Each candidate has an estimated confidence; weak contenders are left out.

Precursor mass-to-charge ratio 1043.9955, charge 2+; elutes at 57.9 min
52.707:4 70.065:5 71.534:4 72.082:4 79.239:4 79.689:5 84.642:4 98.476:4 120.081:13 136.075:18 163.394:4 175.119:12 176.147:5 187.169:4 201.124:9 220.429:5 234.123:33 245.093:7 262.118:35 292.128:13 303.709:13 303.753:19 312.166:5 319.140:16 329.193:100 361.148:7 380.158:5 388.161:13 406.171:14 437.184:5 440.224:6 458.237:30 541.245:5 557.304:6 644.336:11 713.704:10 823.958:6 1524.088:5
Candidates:
* NFGSYQALDNVSFSVEPGR: highly likely
Chemical formula: C92H135N25O31
Backbone bonds with an ion: 8 of 18
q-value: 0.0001
Protein match: ABC transporter ATP-binding protein (FTRO_0070210, A0A3F3HC81)
Protein positions: 12-30
Neutral mass: 2085.976 Da
Order not fixed by the main ion series: N1-F2, Y5-F13, P17-G18
Fragment matches: 329.193 y3; 262.118 b2; 234.123 a2; 458.237 y4; 136.075 Imm-Y; 319.140 b3; 406.171 b4; 120.081 Imm-F; 388.161 b4-H2O; 292.128 YQ internal; 175.119 y1; 644.336 y6; 245.093 b2-NH3; 557.304 y5; 440.224 y4-H2O; 312.166 y3-NH3; 70.065 Imm-P; 72.082 Imm-V

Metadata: Taxonomy: Fructobacillus tropaeoli. Recorded for this sample: strain: CRL 2034; material: cell-free extract; medium: MRSf; time: 24 h growth; extract: size-exclusion chromatography selenium peak fraction, trypsin digest. Proteolysis: trypsin. Mass spectrometer Q Exactive HF, fragmentation HCD.